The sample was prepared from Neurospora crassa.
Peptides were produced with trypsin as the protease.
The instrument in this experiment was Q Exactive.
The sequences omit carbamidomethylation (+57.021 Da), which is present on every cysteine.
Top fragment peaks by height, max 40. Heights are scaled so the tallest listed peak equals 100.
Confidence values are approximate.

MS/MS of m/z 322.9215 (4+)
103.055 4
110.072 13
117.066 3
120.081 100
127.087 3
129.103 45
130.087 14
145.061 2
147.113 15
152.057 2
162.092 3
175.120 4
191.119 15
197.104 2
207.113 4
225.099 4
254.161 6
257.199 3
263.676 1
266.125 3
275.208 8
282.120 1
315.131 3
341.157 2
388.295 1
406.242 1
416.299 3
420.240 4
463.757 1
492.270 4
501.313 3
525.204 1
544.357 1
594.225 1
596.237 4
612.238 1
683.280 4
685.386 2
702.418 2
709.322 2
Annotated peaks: 147.11 (y1 +K) | 275.21 (y2 +K) | 388.30 (y3 +I) | 702.42 (y6 +QDA) | 420.24 (y7²⁺ +H) | 463.76 (y8²⁺ +S) | 492.27 (y9²⁺ +G) | 129.10 (y1-H2O) | 130.09 (y1-NH3) | 257.20 (y2-H2O) | 685.39 (y6-NH3) | 191.12 (a2) | 117.07 (int. SG-CO) | 145.06 (int. SG) | 197.10 (int. SH-CO) | 225.10 (int. SH) | 266.13 (int. HQ) | 282.12 (int. GSH) | 315.13 (int. QDA) | 110.07 (H immonium) | 120.08 (F immonium)
Peptide: AFSGSHQDAIKK [0.99]
PTMs: none
Bond coverage: 7 of 11
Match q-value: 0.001
Protein's organism: Neurospora crassa
Specificity: one end was not made by the enzyme
Order not fixed by the main ion series: A1-S3, Q7-A9